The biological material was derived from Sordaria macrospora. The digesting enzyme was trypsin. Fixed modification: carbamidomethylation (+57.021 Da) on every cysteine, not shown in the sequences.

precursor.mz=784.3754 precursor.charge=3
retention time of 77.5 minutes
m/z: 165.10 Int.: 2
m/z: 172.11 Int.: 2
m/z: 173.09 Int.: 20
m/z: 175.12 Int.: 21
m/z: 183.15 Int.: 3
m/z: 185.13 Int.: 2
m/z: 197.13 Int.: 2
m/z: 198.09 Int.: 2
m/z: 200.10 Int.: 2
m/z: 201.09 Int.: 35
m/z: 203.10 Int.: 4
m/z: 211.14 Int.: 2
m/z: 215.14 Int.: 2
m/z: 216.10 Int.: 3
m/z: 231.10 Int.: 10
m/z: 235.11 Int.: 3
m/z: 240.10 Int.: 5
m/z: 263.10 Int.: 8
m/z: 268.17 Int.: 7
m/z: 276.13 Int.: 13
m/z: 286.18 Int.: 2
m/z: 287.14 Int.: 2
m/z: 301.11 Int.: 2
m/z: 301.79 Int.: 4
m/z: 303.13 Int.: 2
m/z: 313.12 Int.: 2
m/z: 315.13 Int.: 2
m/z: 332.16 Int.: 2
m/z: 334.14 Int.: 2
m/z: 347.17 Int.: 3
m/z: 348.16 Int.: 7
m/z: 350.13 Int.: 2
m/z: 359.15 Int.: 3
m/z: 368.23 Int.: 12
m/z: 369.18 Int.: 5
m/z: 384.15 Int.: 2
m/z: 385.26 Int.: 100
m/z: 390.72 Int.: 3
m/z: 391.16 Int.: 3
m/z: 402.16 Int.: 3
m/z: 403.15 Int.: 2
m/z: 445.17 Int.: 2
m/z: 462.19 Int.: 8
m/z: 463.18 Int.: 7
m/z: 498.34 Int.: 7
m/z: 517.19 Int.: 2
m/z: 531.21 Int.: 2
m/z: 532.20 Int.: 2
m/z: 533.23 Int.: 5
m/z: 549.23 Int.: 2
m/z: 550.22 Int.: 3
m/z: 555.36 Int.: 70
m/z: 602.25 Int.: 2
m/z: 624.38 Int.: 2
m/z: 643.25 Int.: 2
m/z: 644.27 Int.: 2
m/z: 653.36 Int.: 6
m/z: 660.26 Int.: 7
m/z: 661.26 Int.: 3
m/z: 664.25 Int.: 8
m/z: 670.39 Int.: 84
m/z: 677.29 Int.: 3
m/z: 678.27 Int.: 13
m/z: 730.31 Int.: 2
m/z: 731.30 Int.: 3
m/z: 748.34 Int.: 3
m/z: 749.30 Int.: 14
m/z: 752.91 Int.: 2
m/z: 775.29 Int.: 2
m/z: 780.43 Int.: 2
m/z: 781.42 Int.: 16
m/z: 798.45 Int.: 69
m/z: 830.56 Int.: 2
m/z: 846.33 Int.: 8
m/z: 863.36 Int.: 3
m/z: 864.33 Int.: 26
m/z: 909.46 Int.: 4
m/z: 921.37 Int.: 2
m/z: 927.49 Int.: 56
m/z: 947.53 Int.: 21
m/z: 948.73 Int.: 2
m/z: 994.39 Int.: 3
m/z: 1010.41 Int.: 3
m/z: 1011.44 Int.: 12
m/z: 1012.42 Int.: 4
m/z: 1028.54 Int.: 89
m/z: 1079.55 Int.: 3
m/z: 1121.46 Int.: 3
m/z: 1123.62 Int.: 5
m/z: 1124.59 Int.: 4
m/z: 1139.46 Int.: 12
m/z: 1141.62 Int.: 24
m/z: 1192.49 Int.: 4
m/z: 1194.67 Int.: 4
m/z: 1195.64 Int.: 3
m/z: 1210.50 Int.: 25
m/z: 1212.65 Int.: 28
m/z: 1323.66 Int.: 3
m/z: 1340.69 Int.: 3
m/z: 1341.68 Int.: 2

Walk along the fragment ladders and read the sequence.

The precursor, m/z 784.3754 with charge state 3+, has neutral mass 2350.104 Da.

We read the y series from the C-terminus, starting from water plus a proton (19.018):
y1 175.12: +156.10 = R
y3 385.26: +210.14 = a gap consistent with L/I + P
y4 498.34: +113.08 = L/I
y5 555.36: +57.02 = G
y6 670.39: +115.03 = perhaps D
y7 798.45: +128.06 = Q
y8 927.49: +129.04 = E
y9 1028.54: +101.05 = T
y10 1141.62: +113.08 = L/I
y11 1212.65: +71.03 = A
y12 1340.69: +128.04 = Q
Remainder from the last y ion to MH+: 1010.42 = a gap, left open

b series, read from the N-terminus, starting from a proton (1.007):
b2 201.09: +200.08 = a gap consistent with A + E
b3 348.16: +147.07 = F
b4 463.18: +115.02 = D
b5 550.22: +87.04 = S
b6 678.27: +128.05 = Q
b7 749.30: +71.03 = A
b8 864.33: +115.03 = D
b10 1139.46: +275.13 = a gap consistent with F + Q, or K + M(+15.99)
b11 1210.50: +71.04 = A

Across the two ladders, b 864.33 to the complement of y 1340.69: 147.10 = F

From these steps alone: {200.08}FDSQADFQALTEQ{115.03}GL{210.14}R. L is written for L/I.

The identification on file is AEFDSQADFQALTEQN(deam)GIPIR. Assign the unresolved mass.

200.08: AE, 200.080 by calculation
115.03: N(deam), 115.027 by calculation
210.14: PI, 210.137 by calculation
Peptide mass: 2350.108 Da (calculated).

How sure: 99%
Fragment annotation: y1 (175.12); y3 (385.26); y4 (498.34); y5 (555.36); y6 (670.39); y7 (798.45); y8 (927.49); y9 (1028.54); y10 (1141.62); y11 (1212.65); y12 (1340.69); b2 (201.09); b3 (348.16); b4 (463.18); b5 (550.22); b6 (678.27); b7 (749.30); b8 (864.33); b10 (1139.46); b11 (1210.50); y3-NH3 (368.23); y6-NH3 (653.36); y7-NH3 (781.42); y8-H2O (909.46); y10-H2O (1123.62); y10-NH3 (1124.59); y11-NH3 (1195.64); b4-H2O (445.17); b5-H2O (532.20); b6-H2O (660.26); b6-NH3 (661.26); b7-H2O (731.30); b8-H2O (846.33); b9-NH3 (994.39); b10-H2O (1121.46); b11-H2O (1192.49); a2 (173.09); int. QA-CO (172.11); int. IP-CO (183.15); int. AL (185.13); int. LT-H2O (197.13); int. SQ-H2O (198.09); int. QA (200.10); int. TE-CO (203.10); int. IP (211.14); int. LT (215.14); int. SQ (216.10); int. TE (231.10); int. FD-CO (235.11); int. FD (263.10); int. GIP (268.17); int. FQ (276.13); int. ALT (286.18); int. QN(deam)G (301.11); int. QAD (315.13); int. ADF (334.14); int. FQA (347.17); int. FDS (350.13); int. TEQ (359.15); int. DSQA (402.16); int. QADF (462.19)